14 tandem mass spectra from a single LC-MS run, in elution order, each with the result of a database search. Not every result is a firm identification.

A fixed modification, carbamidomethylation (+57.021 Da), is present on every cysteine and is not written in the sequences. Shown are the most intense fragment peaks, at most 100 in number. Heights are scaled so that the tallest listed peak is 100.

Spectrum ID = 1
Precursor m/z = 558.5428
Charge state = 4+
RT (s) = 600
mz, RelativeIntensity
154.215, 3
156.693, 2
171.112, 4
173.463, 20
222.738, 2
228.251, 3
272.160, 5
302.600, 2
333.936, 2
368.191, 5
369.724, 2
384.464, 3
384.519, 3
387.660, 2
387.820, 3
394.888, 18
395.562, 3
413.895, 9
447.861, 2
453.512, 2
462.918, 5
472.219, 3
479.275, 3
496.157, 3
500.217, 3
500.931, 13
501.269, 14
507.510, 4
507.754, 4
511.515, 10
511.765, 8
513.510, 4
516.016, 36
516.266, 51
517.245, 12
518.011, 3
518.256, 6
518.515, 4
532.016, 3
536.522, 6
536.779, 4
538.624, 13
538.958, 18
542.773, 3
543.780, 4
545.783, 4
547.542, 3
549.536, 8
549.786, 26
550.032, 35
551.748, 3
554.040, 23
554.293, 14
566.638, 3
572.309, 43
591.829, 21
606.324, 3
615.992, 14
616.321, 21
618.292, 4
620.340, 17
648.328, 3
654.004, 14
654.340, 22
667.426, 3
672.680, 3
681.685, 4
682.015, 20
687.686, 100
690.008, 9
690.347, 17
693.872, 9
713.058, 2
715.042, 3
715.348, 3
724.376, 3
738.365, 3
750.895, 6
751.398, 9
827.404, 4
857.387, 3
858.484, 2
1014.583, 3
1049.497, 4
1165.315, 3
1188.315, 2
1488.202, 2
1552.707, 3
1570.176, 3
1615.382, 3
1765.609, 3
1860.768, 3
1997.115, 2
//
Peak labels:
ion	m/z
y9²⁺	479.28
y11²⁺ +PQ	591.83
y11³⁺	394.89
y12²⁺ +G	620.34
y12³⁺	413.90
y13²⁺ +F	693.87
y13³⁺	462.92
y14²⁺ +N	750.90
y14³⁺	500.93
y15³⁺ +L	538.62
y16³⁺ +T	572.31
y17³⁺ +M	615.99
y18³⁺ +N	654.00
y19³⁺ +T	687.69
y19⁴⁺	516.02
b2 +AV	171.11
b3 +T	272.16
b5 +NM	517.25
b6 +T	618.29
b4-H2O	368.19
b5-NH3	500.22
b8-H2O	827.40
p-H2O⁴⁺	554.04
y14³⁺ 13C	501.27
y19⁴⁺ 13C	516.27
y15³⁺ 13C	538.96
p-H2O⁴⁺ 13C	554.29
y17³⁺ 13C	616.32
y18³⁺ 13C	654.34
y14²⁺ 13C	751.40
Best candidate: AVTNMTLNFGPQHPAAHGVLR (confidence 0.99)
Mass error: -0.4 ppm

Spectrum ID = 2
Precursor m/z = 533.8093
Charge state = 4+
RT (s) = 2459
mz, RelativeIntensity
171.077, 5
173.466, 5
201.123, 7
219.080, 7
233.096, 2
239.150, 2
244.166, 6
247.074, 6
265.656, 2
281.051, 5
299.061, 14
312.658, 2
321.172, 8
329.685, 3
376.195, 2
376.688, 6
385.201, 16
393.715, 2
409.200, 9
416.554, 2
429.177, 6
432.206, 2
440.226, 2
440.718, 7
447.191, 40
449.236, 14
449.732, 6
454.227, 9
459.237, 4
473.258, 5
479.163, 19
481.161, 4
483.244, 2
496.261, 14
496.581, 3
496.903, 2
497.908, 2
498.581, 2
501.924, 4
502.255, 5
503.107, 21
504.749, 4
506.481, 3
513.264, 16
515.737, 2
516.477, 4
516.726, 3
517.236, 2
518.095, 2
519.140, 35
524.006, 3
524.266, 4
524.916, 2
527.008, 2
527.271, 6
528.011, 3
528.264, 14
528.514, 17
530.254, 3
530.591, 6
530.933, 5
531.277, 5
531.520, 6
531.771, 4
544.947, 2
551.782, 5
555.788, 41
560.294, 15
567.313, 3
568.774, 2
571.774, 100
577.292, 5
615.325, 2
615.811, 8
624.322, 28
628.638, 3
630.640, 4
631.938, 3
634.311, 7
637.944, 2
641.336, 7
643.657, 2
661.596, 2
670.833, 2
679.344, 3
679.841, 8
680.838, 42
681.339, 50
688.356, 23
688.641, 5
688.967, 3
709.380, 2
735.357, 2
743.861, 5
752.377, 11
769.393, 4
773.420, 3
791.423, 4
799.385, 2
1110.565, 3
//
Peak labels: -
Best candidate: unassigned

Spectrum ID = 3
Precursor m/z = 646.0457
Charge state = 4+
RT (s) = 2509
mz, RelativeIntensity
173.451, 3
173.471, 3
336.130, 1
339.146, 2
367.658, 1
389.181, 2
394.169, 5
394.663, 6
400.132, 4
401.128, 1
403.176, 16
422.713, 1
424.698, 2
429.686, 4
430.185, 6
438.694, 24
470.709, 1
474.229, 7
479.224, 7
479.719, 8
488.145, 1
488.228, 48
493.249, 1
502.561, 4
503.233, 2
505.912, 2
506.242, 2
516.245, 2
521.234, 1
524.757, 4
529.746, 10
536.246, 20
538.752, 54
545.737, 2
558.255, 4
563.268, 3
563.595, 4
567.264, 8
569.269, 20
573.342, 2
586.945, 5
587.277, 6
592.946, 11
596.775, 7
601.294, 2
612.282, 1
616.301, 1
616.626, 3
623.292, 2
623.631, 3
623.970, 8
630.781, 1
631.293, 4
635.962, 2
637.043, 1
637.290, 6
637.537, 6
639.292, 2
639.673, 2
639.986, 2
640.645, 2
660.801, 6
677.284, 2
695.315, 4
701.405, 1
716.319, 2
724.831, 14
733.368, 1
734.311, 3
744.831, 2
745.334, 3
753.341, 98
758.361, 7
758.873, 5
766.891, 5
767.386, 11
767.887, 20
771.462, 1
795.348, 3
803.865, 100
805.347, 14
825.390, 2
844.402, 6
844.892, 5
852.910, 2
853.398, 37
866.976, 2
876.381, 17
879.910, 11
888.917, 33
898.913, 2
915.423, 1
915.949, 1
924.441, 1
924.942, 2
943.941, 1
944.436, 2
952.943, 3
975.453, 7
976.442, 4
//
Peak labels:
ion	m/z
y10²⁺	596.78
y11²⁺ +Q	660.80
y12²⁺ +Q	724.83
y13²⁺ +G	753.34
y13³⁺	502.56
y14²⁺ +T	803.87
y14³⁺	536.25
y15²⁺ +V	853.40
y15³⁺	569.27
y16²⁺ +A	888.92
y16³⁺	592.95
y17²⁺ +A	924.44
y17³⁺	616.63
y18²⁺ +G	952.94
b5	677.28
b5²⁺	339.15
b6 +G	734.31
b6²⁺	367.66
b7 +A	805.35
b7²⁺	403.18
b8 +A	876.38
b8²⁺	438.69
b9 +V	975.45
b9²⁺	488.23
b10²⁺ +T	538.75
b11²⁺ +G	567.26
b12²⁺ +Q	631.29
b13²⁺ +Q	695.32
y12-NH3²⁺	716.32
y13-NH3²⁺	744.83
y14-NH3²⁺	795.35
y15-H2O²⁺	844.40
y15-NH3²⁺	844.89
y16-H2O²⁺	879.91
y17-H2O²⁺	915.42
y18-H2O²⁺	943.94
y18-NH3²⁺	944.44
b7-H2O²⁺	394.17
b7-NH3²⁺	394.66
b8-H2O²⁺	429.69
b8-NH3²⁺	430.19
b9-H2O²⁺	479.22
b9-NH3²⁺	479.72
b10-H2O²⁺	529.75
b11-H2O²⁺	558.26
y13-NH3²⁺ 13C	745.33
y17²⁺ 13C	924.94
Best candidate: MRTCQGAAVTGQQCEGTGEEVRR (confidence 0.90)
Mass error: -2.1 ppm

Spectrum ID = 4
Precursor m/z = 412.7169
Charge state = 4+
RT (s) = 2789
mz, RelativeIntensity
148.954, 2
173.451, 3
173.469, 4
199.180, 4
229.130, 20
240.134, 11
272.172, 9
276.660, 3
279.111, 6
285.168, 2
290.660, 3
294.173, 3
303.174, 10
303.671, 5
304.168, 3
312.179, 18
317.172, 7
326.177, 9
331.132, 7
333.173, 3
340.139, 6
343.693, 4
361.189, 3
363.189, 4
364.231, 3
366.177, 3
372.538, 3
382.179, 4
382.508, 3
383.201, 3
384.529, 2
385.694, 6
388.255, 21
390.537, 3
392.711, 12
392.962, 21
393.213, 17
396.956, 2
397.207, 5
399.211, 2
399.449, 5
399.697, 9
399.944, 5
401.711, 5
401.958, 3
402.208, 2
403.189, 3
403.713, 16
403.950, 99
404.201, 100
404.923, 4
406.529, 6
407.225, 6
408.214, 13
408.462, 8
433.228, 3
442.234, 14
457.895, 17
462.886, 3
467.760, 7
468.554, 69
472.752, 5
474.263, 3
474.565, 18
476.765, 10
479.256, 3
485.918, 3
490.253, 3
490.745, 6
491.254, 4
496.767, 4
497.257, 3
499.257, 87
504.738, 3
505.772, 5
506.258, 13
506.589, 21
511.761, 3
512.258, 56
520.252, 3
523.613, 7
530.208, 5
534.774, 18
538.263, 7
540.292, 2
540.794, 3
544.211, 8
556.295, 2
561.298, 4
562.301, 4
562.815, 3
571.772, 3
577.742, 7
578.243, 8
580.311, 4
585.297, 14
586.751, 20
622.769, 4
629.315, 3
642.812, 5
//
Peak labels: -
Best candidate: none found

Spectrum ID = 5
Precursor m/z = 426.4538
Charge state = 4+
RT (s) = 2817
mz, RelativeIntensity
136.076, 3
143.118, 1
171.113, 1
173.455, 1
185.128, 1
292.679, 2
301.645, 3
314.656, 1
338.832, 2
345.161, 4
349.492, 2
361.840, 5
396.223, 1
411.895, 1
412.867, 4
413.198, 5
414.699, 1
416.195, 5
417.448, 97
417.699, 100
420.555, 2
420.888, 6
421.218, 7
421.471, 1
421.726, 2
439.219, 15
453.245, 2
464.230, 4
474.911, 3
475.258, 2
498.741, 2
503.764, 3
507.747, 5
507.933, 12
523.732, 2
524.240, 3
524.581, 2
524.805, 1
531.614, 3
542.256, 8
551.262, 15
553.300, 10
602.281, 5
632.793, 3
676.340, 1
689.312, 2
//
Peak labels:
ion	m/z
y3 +YEK	439.22
y4 +Y	602.28
y4²⁺	301.65
y5 +S	689.31
y5²⁺	345.16
b7²⁺	414.70
b8²⁺ +V	464.23
b9²⁺ +S	507.75
b9³⁺	338.83
b10²⁺ +S	551.26
b11²⁺ +Y	632.79
b9-H2O²⁺	498.74
b10-H2O²⁺	542.26
imm. Y	136.08
Best candidate: KDDSERPVSSYYEK (confidence 0.90)
Mass error: +0.9 ppm

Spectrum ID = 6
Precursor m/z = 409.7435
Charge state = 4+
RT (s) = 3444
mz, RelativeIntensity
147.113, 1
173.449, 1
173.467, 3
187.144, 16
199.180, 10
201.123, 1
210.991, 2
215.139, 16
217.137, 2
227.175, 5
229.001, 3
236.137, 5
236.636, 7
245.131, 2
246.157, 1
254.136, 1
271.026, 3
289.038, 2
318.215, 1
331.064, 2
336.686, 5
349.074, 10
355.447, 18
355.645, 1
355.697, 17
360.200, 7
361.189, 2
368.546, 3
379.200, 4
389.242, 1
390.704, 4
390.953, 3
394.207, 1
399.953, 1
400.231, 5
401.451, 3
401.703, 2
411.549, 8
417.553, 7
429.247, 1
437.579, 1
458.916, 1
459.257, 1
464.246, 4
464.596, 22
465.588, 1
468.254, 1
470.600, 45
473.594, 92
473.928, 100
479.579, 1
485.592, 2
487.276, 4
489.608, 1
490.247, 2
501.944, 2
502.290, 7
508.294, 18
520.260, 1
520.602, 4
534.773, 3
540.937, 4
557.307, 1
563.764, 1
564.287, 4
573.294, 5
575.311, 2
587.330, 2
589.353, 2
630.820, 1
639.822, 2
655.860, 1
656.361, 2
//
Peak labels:
ion	m/z
y1 +K	147.11
y8²⁺	487.28
y10²⁺ +TV	587.33
y11²⁺ +H	655.86
y11³⁺	437.58
y12³⁺ +V	470.60
y13³⁺ +I	508.29
b2 +II	227.18
a2	199.18
y11²⁺ 13C	656.36
Best candidate: IIVHTVQSQDRVLK (confidence 0.90)
Mass error: -1.2 ppm

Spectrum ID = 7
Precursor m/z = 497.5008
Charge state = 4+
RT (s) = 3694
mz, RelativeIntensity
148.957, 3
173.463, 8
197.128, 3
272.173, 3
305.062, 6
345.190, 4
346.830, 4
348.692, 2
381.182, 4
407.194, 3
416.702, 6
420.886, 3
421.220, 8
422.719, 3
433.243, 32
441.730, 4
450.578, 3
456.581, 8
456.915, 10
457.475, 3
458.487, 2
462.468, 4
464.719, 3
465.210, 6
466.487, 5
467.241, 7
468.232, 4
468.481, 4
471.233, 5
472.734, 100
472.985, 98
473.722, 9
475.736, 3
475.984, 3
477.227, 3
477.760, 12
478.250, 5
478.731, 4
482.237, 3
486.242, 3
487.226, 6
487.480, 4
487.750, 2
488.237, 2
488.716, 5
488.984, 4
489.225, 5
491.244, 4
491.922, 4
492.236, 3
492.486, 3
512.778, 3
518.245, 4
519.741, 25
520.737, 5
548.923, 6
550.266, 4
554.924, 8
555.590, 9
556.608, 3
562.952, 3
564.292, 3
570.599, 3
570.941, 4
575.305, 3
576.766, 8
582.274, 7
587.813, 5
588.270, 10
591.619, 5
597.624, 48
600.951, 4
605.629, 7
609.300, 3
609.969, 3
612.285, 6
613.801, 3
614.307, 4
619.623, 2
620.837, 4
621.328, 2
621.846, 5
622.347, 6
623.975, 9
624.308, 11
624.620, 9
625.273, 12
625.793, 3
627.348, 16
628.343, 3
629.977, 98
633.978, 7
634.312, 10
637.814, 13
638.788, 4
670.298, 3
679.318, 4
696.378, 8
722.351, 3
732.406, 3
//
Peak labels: -
Best candidate: no reliable match

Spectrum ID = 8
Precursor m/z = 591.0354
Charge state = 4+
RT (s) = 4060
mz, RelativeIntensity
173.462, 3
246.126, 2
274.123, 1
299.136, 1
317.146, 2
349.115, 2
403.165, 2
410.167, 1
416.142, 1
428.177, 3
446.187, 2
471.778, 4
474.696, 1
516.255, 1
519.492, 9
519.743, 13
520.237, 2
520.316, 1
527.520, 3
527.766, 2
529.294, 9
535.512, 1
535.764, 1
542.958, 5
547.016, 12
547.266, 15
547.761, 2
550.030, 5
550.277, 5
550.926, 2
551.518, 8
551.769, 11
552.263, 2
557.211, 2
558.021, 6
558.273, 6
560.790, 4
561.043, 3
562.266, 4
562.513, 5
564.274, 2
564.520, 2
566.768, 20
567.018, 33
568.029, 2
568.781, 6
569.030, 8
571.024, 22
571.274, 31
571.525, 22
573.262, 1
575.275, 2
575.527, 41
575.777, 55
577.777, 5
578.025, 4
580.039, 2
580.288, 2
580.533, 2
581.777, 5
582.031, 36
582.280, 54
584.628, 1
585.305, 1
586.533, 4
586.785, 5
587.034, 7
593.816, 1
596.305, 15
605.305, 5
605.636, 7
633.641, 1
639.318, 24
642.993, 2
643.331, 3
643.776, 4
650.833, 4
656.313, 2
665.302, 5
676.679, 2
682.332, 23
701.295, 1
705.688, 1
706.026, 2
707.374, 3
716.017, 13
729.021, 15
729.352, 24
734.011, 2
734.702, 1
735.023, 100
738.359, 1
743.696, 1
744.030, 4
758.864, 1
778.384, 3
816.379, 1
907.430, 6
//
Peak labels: -
Best candidate: unidentified

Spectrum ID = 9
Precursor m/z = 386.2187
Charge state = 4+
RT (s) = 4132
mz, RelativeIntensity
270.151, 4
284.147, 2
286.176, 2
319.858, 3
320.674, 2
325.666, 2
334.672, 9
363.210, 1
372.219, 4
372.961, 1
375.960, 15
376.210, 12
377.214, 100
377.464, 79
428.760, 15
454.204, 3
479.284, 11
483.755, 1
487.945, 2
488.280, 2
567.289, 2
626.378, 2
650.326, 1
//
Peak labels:
ion	m/z
y6²⁺	372.22
y7²⁺ +L	428.76
y7³⁺	286.18
y8²⁺ +T	479.28
y8³⁺	319.86
y6-H2O²⁺	363.21
b4-H2O	454.20
b5-H2O	567.29
b5-H2O²⁺	284.15
b6-H2O²⁺	334.67
Best candidate: EGRELTLEKPELK (confidence 0.90)
Mass error: -0.2 ppm

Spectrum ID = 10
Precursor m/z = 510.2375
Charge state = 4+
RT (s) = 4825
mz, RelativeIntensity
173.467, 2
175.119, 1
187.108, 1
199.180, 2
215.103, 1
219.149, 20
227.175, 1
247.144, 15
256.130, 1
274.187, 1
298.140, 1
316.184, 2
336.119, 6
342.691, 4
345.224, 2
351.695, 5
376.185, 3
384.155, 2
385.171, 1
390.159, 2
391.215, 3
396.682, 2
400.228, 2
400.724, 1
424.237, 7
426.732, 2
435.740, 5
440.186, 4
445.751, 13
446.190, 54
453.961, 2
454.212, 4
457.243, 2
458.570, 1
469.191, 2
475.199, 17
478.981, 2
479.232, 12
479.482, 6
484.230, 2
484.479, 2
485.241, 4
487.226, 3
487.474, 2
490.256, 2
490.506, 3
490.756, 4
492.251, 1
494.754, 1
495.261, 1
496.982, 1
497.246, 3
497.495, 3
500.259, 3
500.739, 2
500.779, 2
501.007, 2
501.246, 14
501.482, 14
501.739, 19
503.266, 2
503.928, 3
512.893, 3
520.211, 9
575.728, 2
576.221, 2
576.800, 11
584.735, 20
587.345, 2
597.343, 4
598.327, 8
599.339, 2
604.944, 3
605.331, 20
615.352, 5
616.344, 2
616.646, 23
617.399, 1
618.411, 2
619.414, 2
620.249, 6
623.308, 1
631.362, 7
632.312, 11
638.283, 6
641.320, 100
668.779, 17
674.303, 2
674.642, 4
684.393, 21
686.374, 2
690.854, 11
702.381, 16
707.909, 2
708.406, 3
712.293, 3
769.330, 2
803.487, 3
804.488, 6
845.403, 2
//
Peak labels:
ion	m/z
y1 +R	175.12
y6²⁺	396.68
y8²⁺ +SC	520.21
y9²⁺ +E	584.74
y9³⁺	390.16
y10²⁺ +A	620.25
y11²⁺ +P	668.78
y11³⁺	446.19
y12²⁺ +S	712.29
y12³⁺	475.20
y13³⁺ +L	512.89
y15³⁺ +YL	604.94
y15⁴⁺	453.96
b5	615.35
b6 +S	702.38
y9-H2O²⁺	575.73
y9-NH3²⁺	576.22
b4-NH3	485.24
b5-H2O	597.34
b5-NH3	598.33
internal SPA	256.13
internal PAE	298.14
internal SPAE	385.17
y15⁴⁺ 13C	454.21
Best candidate: QPYLLSPAESCPMDHHR (confidence 0.99)
Mass error: +0.6 ppm

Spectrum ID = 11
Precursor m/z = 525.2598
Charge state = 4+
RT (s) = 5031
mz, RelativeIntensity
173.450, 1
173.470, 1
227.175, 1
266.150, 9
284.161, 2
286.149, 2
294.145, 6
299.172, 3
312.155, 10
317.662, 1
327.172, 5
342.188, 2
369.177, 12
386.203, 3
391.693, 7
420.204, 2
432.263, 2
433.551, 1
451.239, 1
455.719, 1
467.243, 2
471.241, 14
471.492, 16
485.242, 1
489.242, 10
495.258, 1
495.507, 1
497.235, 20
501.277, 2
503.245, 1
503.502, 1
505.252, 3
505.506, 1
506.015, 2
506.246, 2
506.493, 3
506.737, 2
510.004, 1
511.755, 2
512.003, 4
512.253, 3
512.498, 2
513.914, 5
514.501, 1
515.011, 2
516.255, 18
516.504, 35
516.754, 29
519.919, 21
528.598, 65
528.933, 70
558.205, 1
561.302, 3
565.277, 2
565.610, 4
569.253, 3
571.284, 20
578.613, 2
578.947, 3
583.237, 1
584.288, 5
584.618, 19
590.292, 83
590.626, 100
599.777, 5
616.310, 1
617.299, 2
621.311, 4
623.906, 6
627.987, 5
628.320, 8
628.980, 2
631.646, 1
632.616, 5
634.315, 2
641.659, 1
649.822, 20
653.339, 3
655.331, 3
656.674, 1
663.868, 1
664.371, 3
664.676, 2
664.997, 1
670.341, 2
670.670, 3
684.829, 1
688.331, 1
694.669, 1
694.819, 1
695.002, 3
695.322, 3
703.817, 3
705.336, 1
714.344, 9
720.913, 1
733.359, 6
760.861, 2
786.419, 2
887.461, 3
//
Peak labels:
ion	m/z
y3 +VWK	432.26
y4 +E	561.30
y10²⁺	621.31
y11²⁺ +G	649.82
y11³⁺	433.55
y12²⁺ +E	714.34
y13³⁺ +R	528.60
y14³⁺ +Q	571.28
y15³⁺ +G	590.29
y16³⁺ +L	627.99
y16⁴⁺	471.24
y12-H2O²⁺	705.34
b3-H2O	312.16
b4-H2O	369.18
b5-H2O	497.24
b6-H2O	653.34
b6-H2O²⁺	327.17
b7-H2O²⁺	391.69
b8-H2O²⁺	420.20
b9-H2O²⁺	455.72
b13-H2O²⁺	703.82
internal LGQ	299.17
internal GQR	342.19
internal SLGQ	386.20
y16⁴⁺ 13C	471.49
y13³⁺ 13C	528.93
y15³⁺ 13C	590.63
y16³⁺ 13C	628.32
Best candidate: ESLGQREGAEHETLEVWK (confidence 0.95)
Mass error: -1.2 ppm

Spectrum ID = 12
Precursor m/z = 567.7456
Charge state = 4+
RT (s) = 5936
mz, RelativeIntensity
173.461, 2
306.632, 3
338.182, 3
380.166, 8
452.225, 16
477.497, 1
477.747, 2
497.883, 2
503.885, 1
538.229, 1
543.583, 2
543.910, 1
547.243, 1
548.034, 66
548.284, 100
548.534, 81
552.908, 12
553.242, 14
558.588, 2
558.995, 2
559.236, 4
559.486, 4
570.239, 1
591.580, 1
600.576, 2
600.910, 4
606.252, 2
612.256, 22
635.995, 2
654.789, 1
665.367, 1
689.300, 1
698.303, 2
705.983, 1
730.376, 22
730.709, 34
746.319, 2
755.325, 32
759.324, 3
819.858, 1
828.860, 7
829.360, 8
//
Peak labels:
ion	m/z
y2 +YR	338.18
y3 +N	452.23
y4 +C	612.26
y4²⁺	306.63
y5 +F	759.32
y5²⁺	380.17
b11²⁺	654.79
b12²⁺ +S	698.30
b13²⁺ +N	755.33
b13³⁺	503.89
b14²⁺ +F	828.86
b14³⁺	552.91
b15³⁺ +C	606.25
b12-H2O²⁺	689.30
b13-H2O²⁺	746.32
b14-H2O²⁺	819.86
b14³⁺ 13C	553.24
b14²⁺ 13C	829.36
Best candidate: FDVLEHHMDPSSNFCNYR (confidence 0.90)
Mass error: +0.4 ppm

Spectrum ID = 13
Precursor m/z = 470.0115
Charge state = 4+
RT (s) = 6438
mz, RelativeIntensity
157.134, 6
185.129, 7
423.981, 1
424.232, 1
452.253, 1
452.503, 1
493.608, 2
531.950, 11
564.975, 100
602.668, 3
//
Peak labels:
ion	m/z
y12³⁺	493.61
y13³⁺ +D	531.95
y14³⁺ +V	564.98
y14⁴⁺	423.98
y15³⁺ +L	602.67
y15⁴⁺	452.25
b2 +AL	185.13
a2	157.13
y14⁴⁺ 13C	424.23
y15⁴⁺ 13C	452.50
Best candidate: ALVDNEQLRHELAQLK (confidence 0.90)
Mass error: +0.1 ppm

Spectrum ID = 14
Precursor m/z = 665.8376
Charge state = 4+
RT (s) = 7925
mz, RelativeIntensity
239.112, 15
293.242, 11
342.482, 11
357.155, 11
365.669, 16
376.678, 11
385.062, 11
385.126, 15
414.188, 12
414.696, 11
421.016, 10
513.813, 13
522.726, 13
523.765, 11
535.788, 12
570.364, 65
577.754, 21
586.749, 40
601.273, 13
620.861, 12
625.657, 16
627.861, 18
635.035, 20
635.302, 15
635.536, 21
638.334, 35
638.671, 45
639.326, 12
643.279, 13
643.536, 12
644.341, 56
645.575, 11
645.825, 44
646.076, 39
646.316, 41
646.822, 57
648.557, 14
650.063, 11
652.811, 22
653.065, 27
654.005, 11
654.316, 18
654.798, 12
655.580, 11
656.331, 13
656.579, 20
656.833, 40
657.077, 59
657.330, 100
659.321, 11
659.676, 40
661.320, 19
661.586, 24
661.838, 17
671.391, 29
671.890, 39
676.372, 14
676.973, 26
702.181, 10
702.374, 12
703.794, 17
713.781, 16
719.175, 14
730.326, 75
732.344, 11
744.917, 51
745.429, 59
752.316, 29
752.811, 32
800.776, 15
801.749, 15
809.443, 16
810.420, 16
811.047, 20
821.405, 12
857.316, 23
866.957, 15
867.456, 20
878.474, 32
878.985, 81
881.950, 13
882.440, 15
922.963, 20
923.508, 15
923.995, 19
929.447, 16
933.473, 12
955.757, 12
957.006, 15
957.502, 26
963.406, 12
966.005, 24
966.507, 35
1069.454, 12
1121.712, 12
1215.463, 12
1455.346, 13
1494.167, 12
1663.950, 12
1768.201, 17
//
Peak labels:
ion	m/z
y9²⁺	513.81
y10²⁺ +L	570.36
y12²⁺ +SD	671.39
y13²⁺ +F	744.92
y14²⁺ +E	809.44
y15²⁺ +D	866.96
y17²⁺ +PT	966.01
y17³⁺	644.34
b5	601.27
b6 +E	730.33
b6²⁺	365.67
b7²⁺ +P	414.19
b10²⁺ +TDE	586.75
b12²⁺ +FS	703.79
y10-H2O	1121.71
y17-H2O²⁺	957.01
y17-NH3²⁺	957.50
b6-NH3²⁺	357.16
b10-H2O²⁺	577.75
b13-H2O²⁺	752.32
b13-NH3²⁺	752.81
p-NH3⁴⁺	661.59
p-NH3⁴⁺ 13C	661.84
y12²⁺ 13C	671.89
y15²⁺ 13C	867.46
y17²⁺ 13C	966.51
Best candidate: RWSGNEPTDEFSDLPLRVAEITK (confidence 0.90)
Mass error: -1.1 ppm

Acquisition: Taxon: Mus musculus. Cross-linking mass spectrometry with the MS-cleavable cross-linker DSSO was used to map protein-protein interactions and complex architecture in synaptosome and microsome fractions from mouse hippocampus and cerebellum. Each preparation was fractionated by strong cation exchange and the later, higher-charged fractions were analysed by LC-MS. Sample conditions: run type: fraction series; strain: C57BL/6; material: hippocampus; extract: synaptosome fraction; treatment: DSSO cross-linking; fraction: SCX fraction 19. Digest: trypsin. Fragmentation by CID; spectra measured on LTQ Orbitrap Elite.